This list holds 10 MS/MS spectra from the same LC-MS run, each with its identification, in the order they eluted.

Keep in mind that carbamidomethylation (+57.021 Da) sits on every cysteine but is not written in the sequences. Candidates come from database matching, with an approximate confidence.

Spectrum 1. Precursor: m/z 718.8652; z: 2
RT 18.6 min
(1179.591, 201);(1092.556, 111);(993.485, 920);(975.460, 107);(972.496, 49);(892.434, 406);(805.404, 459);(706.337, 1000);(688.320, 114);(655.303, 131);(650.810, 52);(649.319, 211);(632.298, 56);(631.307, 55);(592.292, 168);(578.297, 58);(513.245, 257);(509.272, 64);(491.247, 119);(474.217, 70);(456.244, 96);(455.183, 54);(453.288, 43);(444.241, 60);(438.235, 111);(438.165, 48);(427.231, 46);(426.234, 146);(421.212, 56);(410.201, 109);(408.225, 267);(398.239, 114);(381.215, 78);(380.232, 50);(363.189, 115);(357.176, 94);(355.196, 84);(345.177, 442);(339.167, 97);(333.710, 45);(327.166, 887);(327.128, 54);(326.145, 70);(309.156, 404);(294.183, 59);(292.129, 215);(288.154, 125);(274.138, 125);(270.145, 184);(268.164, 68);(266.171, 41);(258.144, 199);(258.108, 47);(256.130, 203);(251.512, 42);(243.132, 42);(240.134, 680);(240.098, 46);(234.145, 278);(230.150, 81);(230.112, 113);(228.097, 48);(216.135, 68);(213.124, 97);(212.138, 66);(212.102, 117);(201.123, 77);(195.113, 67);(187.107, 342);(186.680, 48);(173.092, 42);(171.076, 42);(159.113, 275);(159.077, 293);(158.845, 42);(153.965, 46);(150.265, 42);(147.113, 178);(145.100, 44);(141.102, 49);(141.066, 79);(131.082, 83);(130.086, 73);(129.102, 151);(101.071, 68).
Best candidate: ASVSVTSVGGTQESK [almost certain]
PTMs: none | Calculated monoisotopic mass: 1435.7155 Da | Explained intensity: 72% | Backbone bonds with an ion: 13 of 14 | Taxon: Salmo salar | Observed mass: 1435.716 Da
Fragment ions: 147.113 [y(1)], 234.145 [y(2)], 363.189 [y(3)], 491.247 [y(4)], 592.292 [y(5)], 649.319 [y(6)], 706.337 [y(7)], 805.404 [y(8)], 892.434 [y(9)], 993.485 [y(10)], 1092.556 [y(11)], 1179.591 [y(12)], 159.077 [b(2)], 258.144 [b(3)], 345.177 [b(4)], 444.241 [b(5)], 129.102 [y(1)-H2O], 130.086 [y(1)-NH3], 216.135 [y(2)-H2O], 474.217 [y(4)-NH3], 631.307 [y(6)-H2O], 632.298 [y(6)-NH3], 688.320 [y(7)-H2O], 975.460 [y(10)-H2O], 141.066 [b(2)-H2O], 240.134 [b(3)-H2O], 327.166 [b(4)-H2O], 426.234 [b(5)-H2O], 131.082 [a(2)], 230.150 [a(3)], 159.113 [internal SV-CO], 187.107 [internal SV], 201.123 [internal VT], 212.102 [internal TQ-H2O], 230.112 [internal TQ], 240.098 [internal QE-H2O], 256.130 [internal SVS-H2O], 258.108 [internal QE], 270.145 [internal SVT-H2O], 274.138 [internal SVS], 288.154 [internal SVT], 101.071 [Q immonium]

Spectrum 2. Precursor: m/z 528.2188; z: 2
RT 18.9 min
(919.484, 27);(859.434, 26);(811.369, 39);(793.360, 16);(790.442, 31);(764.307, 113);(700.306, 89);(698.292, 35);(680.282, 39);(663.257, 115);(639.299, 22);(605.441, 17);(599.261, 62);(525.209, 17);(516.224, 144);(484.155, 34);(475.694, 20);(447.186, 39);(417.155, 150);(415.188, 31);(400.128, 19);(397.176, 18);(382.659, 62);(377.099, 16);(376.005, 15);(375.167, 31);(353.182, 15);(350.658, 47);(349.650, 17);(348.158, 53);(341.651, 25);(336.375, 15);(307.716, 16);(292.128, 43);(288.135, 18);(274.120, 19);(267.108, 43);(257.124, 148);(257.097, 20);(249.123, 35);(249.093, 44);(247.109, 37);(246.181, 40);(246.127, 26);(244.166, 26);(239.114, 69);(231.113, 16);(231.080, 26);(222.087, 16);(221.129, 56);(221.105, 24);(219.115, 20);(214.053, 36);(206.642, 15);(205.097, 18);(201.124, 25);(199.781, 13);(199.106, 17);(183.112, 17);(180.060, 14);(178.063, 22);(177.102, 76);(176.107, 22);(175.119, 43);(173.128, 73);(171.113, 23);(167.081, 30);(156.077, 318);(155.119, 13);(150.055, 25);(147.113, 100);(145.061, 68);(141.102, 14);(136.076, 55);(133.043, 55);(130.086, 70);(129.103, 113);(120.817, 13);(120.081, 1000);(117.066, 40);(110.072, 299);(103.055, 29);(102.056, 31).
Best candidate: SGFTM(ox)VCTH [almost certain]
PTMs: oxidation on M5 | Calculated monoisotopic mass: 1054.4212 Da | Explained intensity: 69% | Backbone bonds with an ion: 7 of 8 | Observed mass: 1054.423 Da
Fragment ions: 156.077 [y(1)], 257.124 [y(2)], 417.155 [y(3)], 516.224 [y(4)], 663.257 [y(5)], 764.307 [y(6)], 382.659 [y(6)^2], 145.061 [b(2)], 292.128 [b(3)], 239.114 [y(2)-H2O], 599.261 [y(5)-CH4SO], 700.306 [y(6)-CH4SO], 350.658 [y(6)-CH4SO^2], 447.186 [y(7)-H2O^2], 475.694 [y(8)-H2O^2], 274.120 [b(3)-H2O], 375.167 [b(4)-H2O], 117.066 [a(2)], 177.102 [internal GF-CO], 205.097 [internal GF], 219.115 [internal M(ox)V-CO], 221.129 [internal FT-CO], 231.080 [internal TM(ox)-H2O], 231.113 [internal FT-H2O], 247.109 [internal M(ox)V], 249.093 [internal TM(ox)], 249.123 [internal FT], 348.158 [internal TM(ox)V], 110.072 [H immonium], 120.081 [F immonium], 133.043 [C(cam) immonium]

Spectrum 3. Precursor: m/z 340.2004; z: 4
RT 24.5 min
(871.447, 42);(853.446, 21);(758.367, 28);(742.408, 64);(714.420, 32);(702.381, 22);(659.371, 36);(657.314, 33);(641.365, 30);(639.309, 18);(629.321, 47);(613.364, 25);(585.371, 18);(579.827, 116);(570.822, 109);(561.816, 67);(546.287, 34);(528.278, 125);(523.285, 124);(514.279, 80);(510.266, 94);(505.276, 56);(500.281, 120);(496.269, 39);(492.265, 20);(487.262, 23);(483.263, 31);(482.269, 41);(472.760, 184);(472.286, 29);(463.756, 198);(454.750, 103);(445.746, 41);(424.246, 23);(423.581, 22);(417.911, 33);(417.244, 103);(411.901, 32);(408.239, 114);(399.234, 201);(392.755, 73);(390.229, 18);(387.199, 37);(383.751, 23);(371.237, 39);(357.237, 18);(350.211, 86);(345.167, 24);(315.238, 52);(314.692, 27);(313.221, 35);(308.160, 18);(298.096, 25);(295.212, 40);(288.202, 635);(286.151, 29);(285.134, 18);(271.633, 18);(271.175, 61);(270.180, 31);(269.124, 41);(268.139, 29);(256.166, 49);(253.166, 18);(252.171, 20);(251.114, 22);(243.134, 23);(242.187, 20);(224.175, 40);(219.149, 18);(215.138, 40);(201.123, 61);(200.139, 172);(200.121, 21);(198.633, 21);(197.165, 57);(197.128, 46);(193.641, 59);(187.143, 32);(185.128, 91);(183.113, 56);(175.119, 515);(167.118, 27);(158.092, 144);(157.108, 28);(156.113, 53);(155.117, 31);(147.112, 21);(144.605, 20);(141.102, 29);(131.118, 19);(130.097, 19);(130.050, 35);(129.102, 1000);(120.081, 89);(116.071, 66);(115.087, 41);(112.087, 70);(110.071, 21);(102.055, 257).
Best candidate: AKLTERLEELR [almost certain]
PTMs: none | Calculated monoisotopic mass: 1356.7725 Da | Explained intensity: 55% | Backbone bonds with an ion: 9 of 10 | Observed mass: 1356.772 Da
Fragment ions: 175.119 [y(1)], 288.202 [y(2)], 144.605 [y(2)^2], 417.244 [y(3)], 546.287 [y(4)], 659.371 [y(5)], 408.239 [y(6)^2], 472.760 [y(7)^2], 523.285 [y(8)^2], 579.827 [y(9)^2], 200.139 [b(2)], 313.221 [b(3)], 350.211 [b(6)^2], 157.108 [y(1)-H2O], 158.092 [y(1)-NH3], 271.175 [y(2)-NH3], 399.234 [y(3)-H2O], 200.121 [y(3)-H2O^2], 528.278 [y(4)-H2O], 641.365 [y(5)-H2O], 463.756 [y(7)-H2O^2], 514.279 [y(8)-H2O^2], 570.822 [y(9)-H2O^2], 183.113 [b(2)-NH3], 295.212 [b(3)-H2O], 198.633 [b(4)-H2O^2], 187.143 [internal LT-CO], 197.128 [internal LT-H2O], 215.138 [internal LT], 242.187 [internal KL], 243.134 [internal LE], 268.139 [internal ER-H2O], 286.151 [internal ER], 387.199 [internal TER], 500.281 [internal LTER], 102.055 [E immonium], 112.087 [R-NH3 immonium]

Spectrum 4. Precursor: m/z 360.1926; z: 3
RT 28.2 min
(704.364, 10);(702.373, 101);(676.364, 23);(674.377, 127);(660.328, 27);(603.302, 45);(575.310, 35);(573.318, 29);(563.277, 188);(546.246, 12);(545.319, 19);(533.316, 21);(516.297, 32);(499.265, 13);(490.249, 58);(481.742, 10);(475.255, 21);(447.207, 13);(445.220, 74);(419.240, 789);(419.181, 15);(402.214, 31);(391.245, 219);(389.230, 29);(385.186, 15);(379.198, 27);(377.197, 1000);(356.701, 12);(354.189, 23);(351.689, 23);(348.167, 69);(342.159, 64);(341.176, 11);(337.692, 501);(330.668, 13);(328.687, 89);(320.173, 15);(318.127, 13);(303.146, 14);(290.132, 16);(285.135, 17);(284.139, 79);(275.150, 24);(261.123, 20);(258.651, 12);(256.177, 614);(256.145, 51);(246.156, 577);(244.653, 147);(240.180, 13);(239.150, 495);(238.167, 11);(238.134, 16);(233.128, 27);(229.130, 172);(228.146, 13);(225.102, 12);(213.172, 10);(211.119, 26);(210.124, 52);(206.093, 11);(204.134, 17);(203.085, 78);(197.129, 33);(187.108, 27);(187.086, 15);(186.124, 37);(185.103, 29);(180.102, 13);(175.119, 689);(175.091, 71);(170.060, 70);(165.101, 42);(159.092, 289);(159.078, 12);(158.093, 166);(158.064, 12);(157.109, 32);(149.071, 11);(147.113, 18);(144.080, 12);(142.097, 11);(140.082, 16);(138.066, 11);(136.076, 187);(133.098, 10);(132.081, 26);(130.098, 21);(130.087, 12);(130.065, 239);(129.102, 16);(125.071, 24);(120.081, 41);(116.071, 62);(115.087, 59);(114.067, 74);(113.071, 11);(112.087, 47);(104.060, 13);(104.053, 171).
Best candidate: VRYPWMAR [almost certain]
PTMs: none | Calculated monoisotopic mass: 1077.5542 Da | Explained intensity: 74% | Backbone bonds with an ion: 7 of 7 | Taxon: Salmo salar | Observed mass: 1077.556 Da
Fragment ions: 175.119 [y(1)], 246.156 [y(2)], 377.197 [y(3)], 563.277 [y(4)], 660.328 [y(5)], 330.668 [y(5)^2], 490.249 [y(7)^2], 256.177 [b(2)], 419.240 [b(3)], 210.124 [b(3)^2], 516.297 [b(4)], 258.651 [b(4)^2], 702.373 [b(5)], 351.689 [b(5)^2], 157.109 [y(1)-H2O], 158.093 [y(1)-NH3], 228.146 [y(2)-H2O], 229.130 [y(2)-NH3], 546.246 [y(4)-NH3], 481.742 [y(7)-NH3^2], 238.167 [b(2)-H2O], 239.150 [b(2)-NH3], 120.081 [b(2)-NH3^2], 402.214 [b(3)-NH3], 499.265 [b(4)-NH3], 391.245 [a(3)], 674.377 [a(5)], 354.189 [precursor-H2O^3], 175.091 [internal MA-CO], 203.085 [internal MA], 233.128 [internal YP-CO], 256.145 [internal PW-CO], 261.123 [internal YP], 284.139 [internal PW], 290.132 [internal WM-CO], 318.127 [internal WM], 320.173 [internal RY], 603.302 [internal RYPW], 104.053 [M immonium], 112.087 [R-NH3 immonium], 136.076 [Y immonium], 159.092 [W immonium]

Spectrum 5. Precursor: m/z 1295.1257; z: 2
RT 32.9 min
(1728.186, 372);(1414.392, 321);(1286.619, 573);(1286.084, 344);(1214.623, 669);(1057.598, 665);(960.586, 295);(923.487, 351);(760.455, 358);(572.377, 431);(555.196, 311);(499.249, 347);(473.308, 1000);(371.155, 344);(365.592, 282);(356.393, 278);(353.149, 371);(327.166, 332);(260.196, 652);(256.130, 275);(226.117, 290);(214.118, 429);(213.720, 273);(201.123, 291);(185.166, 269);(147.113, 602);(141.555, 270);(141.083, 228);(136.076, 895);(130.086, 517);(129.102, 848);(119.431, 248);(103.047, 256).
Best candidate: TAGPTDKQETCSVGAYYSTVNVIK [highly likely]
PTMs: only the fixed ones | Calculated monoisotopic mass: 2588.2428 Da | Explained intensity: 56% | Backbone bonds with an ion: 6 of 23 | Taxon: Salmo salar | Observed mass: 2588.237 Da
Fragment ions: 147.113 [y(1)], 260.196 [y(2)], 473.308 [y(4)], 572.377 [y(5)], 760.455 [y(7)], 327.166 [b(4)], 129.102 [y(1)-H2O], 130.086 [y(1)-NH3], 1286.619 [precursor-NH3^2], 201.123 [internal TV], 214.118 [internal VN], 226.117 [internal AGP], 256.130 [internal GPT], 371.155 [internal GPTD], 136.076 [Y immonium]

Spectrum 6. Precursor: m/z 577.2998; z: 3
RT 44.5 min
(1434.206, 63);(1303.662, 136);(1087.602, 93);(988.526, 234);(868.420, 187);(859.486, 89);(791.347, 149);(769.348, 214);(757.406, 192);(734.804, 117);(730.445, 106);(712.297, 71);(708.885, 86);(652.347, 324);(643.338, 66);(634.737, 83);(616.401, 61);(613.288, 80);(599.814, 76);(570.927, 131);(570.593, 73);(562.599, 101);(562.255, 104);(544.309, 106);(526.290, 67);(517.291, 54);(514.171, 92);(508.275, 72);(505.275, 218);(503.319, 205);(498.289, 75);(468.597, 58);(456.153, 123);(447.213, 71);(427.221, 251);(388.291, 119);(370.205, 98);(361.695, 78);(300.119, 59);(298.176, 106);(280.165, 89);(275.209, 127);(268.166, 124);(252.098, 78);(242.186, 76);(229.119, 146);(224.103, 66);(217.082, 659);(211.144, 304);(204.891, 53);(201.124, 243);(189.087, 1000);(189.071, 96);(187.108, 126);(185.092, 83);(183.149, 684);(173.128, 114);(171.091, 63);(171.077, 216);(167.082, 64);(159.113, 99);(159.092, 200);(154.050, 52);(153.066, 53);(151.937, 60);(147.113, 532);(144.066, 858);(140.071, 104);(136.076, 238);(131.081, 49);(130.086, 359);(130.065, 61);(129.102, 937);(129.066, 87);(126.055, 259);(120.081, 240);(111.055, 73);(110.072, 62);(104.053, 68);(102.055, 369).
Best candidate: DTPLSEVEENLDLKK [almost certain]
PTMs: none | Calculated monoisotopic mass: 1728.8782 Da | Explained intensity: 48% | Backbone bonds with an ion: 12 of 14 | Taxon: Salmo salar | Observed mass: 1728.878 Da
Fragment ions: 147.113 [y(1)], 275.209 [y(2)], 388.291 [y(3)], 503.319 [y(4)], 616.401 [y(5)], 730.445 [y(6)], 859.486 [y(7)], 988.526 [y(8)], 1087.602 [y(9)], 544.309 [y(9)^2], 1303.662 [y(11)], 652.347 [y(11)^2], 708.885 [y(12)^2], 757.406 [y(13)^2], 505.275 [y(13)^3], 217.082 [b(2)], 427.221 [b(4)], 129.102 [y(1)-H2O], 130.086 [y(1)-NH3], 599.814 [y(10)-H2O^2], 643.338 [y(11)-H2O^2], 189.087 [a(2)], 280.165 [internal PLS-H2O], 298.176 [internal PLS], 526.290 [internal PLSEV], 102.055 [E immonium]

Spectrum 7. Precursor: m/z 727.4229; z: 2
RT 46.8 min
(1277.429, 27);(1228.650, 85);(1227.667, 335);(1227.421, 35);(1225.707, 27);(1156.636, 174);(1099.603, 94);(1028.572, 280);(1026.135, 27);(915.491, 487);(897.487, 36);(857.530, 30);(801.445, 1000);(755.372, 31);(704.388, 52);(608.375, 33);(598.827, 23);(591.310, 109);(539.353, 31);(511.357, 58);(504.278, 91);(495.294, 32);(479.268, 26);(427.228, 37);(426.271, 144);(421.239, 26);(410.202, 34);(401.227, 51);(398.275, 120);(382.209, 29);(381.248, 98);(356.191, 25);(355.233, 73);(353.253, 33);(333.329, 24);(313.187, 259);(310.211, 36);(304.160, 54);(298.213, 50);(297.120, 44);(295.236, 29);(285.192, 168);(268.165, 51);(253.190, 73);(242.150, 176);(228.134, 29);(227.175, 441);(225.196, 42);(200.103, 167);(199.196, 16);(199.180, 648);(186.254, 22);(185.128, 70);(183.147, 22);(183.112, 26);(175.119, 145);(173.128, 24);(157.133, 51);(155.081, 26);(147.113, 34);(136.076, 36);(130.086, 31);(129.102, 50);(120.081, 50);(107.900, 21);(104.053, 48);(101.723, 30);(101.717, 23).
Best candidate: LLAGALNPLSSLER [almost certain]
PTMs: none | Calculated monoisotopic mass: 1452.8300 Da | Explained intensity: 77% | Backbone bonds with an ion: 11 of 13 | Taxon: Salmo salar | Observed mass: 1452.831 Da
Fragment ions: 175.119 [y(1)], 304.160 [y(2)], 504.278 [y(4)], 591.310 [y(5)], 704.388 [y(6)], 801.445 [y(7)], 401.227 [y(7)^2], 915.491 [y(8)], 1028.572 [y(9)], 1099.603 [y(10)], 1156.636 [y(11)], 1227.667 [y(12)], 227.175 [b(2)], 298.213 [b(3)], 355.233 [b(4)], 426.271 [b(5)], 539.353 [b(6)], 897.487 [y(8)-H2O], 199.180 [a(2)], 398.275 [a(5)], 511.357 [a(6)], 157.133 [internal LA-CO], 185.128 [internal LA], 200.103 [internal AGA], 228.134 [internal LN], 242.150 [internal LAG], 313.187 [internal LAGA], 356.191 [internal GALN]

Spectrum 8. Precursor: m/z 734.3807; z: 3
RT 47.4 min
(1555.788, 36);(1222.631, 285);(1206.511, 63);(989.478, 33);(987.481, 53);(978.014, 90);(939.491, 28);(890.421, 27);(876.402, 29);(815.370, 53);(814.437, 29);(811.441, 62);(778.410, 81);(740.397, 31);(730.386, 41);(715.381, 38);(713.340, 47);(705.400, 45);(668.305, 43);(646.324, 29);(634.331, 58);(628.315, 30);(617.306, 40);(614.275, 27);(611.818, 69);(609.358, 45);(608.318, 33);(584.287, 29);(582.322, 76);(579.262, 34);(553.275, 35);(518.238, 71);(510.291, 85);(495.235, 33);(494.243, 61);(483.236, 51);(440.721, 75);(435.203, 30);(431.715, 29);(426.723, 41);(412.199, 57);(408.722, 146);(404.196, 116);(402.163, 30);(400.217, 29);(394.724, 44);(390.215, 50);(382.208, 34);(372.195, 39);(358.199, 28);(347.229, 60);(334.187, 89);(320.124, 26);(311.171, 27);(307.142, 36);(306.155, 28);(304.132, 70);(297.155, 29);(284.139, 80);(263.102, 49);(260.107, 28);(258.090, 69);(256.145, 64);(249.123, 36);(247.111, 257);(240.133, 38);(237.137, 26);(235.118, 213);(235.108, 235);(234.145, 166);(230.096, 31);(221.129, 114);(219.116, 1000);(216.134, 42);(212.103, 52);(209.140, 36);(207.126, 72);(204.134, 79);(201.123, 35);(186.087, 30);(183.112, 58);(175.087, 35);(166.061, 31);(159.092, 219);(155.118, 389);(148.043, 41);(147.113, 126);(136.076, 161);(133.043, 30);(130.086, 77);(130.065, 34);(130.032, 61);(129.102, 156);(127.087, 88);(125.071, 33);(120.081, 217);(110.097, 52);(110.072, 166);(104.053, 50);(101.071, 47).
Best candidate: M(ox)VGGTLAPHVPWQAMVYLSK [almost certain]
PTMs: oxidation on M1 | Calculated monoisotopic mass: 2200.1173 Da | Explained intensity: 59% | Backbone bonds with an ion: 13 of 19 | Observed mass: 2200.120 Da
Fragment ions: 147.113 [y(1)], 234.145 [y(2)], 347.229 [y(3)], 510.291 [y(4)], 609.358 [y(5)], 740.397 [y(6)], 811.441 [y(7)], 939.491 [y(8)], 1222.631 [y(10)], 611.818 [y(10)^2], 1555.788 [y(13)], 778.410 [y(13)^2], 978.014 [y(18)^2], 247.111 [b(2)], 304.132 [b(3)], 646.324 [b(7)], 440.721 [b(9)^2], 129.102 [y(1)-H2O], 130.086 [y(1)-NH3], 216.134 [y(2)-H2O], 183.112 [b(2)-CH4SO], 240.133 [b(3)-CH4SO], 297.155 [b(4)-CH4SO], 582.322 [b(7)-CH4SO], 628.315 [b(7)-H2O], 431.715 [b(9)-H2O^2], 219.116 [a(2)], 201.123 [internal LS], 207.126 [internal PH-CO], 209.140 [internal HV-CO], 235.118 [internal PH], 237.137 [internal HV], 256.145 [internal PW-CO], 284.139 [internal PW], 306.155 [internal APH], 334.187 [internal PHV], 412.199 [internal PWQ], 483.236 [internal PWQA], 614.275 [internal PWQAM], 713.340 [internal PWQAMV], 101.071 [Q immonium], 104.053 [M immonium], 110.072 [H immonium], 136.076 [Y immonium], 159.092 [W immonium]
Likely interfering peptide: TFWLTYTGQDPCLVNPCK [z=3] - 249.123 [b(2)], 307.142 [y(2)], 404.196 [y(3)], 435.203 [b(3)], 518.238 [y(4)], 617.306 [y(5)], 730.386 [y(6)], 890.421 [y(7)], 987.481 [y(8)]

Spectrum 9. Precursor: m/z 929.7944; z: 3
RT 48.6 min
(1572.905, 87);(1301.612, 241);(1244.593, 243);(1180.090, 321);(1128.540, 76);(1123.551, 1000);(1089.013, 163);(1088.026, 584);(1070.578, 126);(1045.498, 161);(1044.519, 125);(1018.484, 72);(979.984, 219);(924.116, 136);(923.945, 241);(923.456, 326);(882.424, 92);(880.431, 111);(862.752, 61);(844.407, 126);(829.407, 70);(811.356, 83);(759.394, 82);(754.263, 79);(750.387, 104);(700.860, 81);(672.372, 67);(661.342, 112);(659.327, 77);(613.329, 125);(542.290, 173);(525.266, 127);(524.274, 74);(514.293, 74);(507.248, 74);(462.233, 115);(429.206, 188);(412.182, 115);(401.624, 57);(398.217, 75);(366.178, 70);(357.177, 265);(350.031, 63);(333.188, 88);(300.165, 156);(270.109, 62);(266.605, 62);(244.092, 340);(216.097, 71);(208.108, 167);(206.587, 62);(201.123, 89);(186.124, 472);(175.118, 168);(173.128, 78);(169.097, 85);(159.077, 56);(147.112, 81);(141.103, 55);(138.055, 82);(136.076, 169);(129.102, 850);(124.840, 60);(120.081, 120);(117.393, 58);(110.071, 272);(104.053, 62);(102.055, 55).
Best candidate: GKNEIASEISALQEQLEAREEESAR [almost certain]
PTMs: none | Calculated monoisotopic mass: 2786.3682 Da | Explained intensity: 60% | Backbone bonds with an ion: 13 of 24 | Taxon: Salmo salar | Observed mass: 2786.361 Da
Fragment ions: 175.118 [y(1)], 333.188 [y(3)], 462.233 [y(4)], 659.327 [y(11)^2], 844.407 [y(14)^2], 923.456 [y(16)^2], 979.984 [y(17)^2], 1044.519 [y(18)^2], 1088.026 [y(19)^2], 1123.551 [y(20)^2], 1180.090 [y(21)^2], 1244.593 [y(22)^2], 1301.612 [y(23)^2], 186.124 [b(2)], 300.165 [b(3)], 429.206 [b(4)], 542.290 [b(5)], 613.329 [b(6)], 829.407 [b(8)], 169.097 [b(2)-NH3], 412.182 [b(4)-NH3], 524.274 [b(5)-H2O], 525.266 [b(5)-NH3], 514.293 [a(5)], 924.116 [precursor-NH3^3], 159.077 [internal AS], 173.128 [internal IS-CO], 201.123 [internal IS], 216.097 [internal NE-CO], 244.092 [internal NE], 357.177 [internal NEI], 102.055 [E immonium]

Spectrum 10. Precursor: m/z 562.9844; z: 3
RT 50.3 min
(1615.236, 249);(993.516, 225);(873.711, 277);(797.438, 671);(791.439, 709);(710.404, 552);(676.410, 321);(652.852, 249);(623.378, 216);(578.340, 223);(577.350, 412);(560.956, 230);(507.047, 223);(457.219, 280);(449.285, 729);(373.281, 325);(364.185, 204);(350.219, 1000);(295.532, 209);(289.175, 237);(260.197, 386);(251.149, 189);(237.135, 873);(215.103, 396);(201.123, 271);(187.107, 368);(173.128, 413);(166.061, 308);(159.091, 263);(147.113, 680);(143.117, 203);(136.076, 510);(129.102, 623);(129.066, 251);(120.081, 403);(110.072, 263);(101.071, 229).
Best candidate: VHIVQVDVSSSYILK [almost certain]
PTMs: none | Calculated monoisotopic mass: 1685.9352 Da | Explained intensity: 71% | Backbone bonds with an ion: 12 of 14 | Taxon: Salmo salar | Observed mass: 1685.931 Da
Fragment ions: 147.113 [y(1)], 260.197 [y(2)], 373.281 [y(3)], 623.378 [y(5)], 710.404 [y(6)], 797.438 [y(7)], 237.135 [b(2)], 350.219 [b(3)], 449.285 [b(4)], 577.350 [b(5)], 289.175 [b(5)^2], 676.410 [b(6)], 791.439 [b(7)], 129.102 [y(1)-H2O], 993.516 [y(9)-H2O], 187.107 [internal VS], 215.103 [internal VD], 251.149 [internal HI], 364.185 [internal SYI], 101.071 [Q immonium], 110.072 [H immonium], 136.076 [Y immonium]

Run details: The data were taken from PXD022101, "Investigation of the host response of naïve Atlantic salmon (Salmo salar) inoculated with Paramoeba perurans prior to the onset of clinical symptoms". organism=Salmo salar. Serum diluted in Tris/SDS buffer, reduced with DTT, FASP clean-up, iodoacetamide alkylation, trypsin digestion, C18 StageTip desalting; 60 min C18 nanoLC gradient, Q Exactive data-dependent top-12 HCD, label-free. Digestion protease: trypsin. Mass spectrometer: Q Exactive. Fragmentation method: HCD.